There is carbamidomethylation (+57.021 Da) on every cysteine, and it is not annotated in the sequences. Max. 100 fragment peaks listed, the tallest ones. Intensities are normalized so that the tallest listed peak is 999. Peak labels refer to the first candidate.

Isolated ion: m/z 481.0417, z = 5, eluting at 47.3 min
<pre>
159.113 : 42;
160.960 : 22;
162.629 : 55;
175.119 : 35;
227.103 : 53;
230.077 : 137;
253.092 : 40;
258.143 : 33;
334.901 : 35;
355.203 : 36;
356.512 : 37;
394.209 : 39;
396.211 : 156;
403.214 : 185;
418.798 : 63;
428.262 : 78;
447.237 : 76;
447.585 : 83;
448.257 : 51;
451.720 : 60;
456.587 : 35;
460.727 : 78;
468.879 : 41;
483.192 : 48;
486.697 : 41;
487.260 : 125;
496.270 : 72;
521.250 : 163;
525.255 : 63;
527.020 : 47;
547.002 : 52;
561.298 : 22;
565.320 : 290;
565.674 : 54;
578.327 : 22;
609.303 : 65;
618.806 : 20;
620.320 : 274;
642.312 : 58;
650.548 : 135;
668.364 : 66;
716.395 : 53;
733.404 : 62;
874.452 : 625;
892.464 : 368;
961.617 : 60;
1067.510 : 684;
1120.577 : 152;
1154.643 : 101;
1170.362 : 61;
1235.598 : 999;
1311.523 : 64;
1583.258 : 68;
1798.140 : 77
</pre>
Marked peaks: {"227.103": "internal-PE", "253.092": "internal-DH", "258.143": "y2-H2O", "356.512": "y8(3+)", "394.209": "y6-H2O(2+)", "396.211": "b7(2+)", "403.214": "y6(2+)", "428.262": "b4", "451.720": "y7-H2O(2+)", "460.727": "y7(2+)", "487.260": "b9-H2O(2+)", "496.270": "b9(2+)", "525.255": "y8-H2O(2+)", "565.320": "b5", "609.303": "b11-H2O(2+)", "668.364": "y5", "874.452": "b8-H2O", "892.464": "b8", "1067.510": "y8", "1120.577": "b10", "1235.598": "b11"}
Proposed peptides:
* SAIRHPETVEDVFDHTYKEK - 99%
Chemical formula: C106H161N29O35; Precursor mass error: +0.5 ppm; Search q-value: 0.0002; Observed mass: 2400.172 Da

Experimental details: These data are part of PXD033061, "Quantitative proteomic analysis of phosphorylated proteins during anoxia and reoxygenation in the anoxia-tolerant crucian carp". Species sampled: Carassius carassius. Sample conditions: material: brain; extract: phosphopeptides (TiO2 enrichment). The digestion used trypsin. The spectra were recorded on Q Exactive.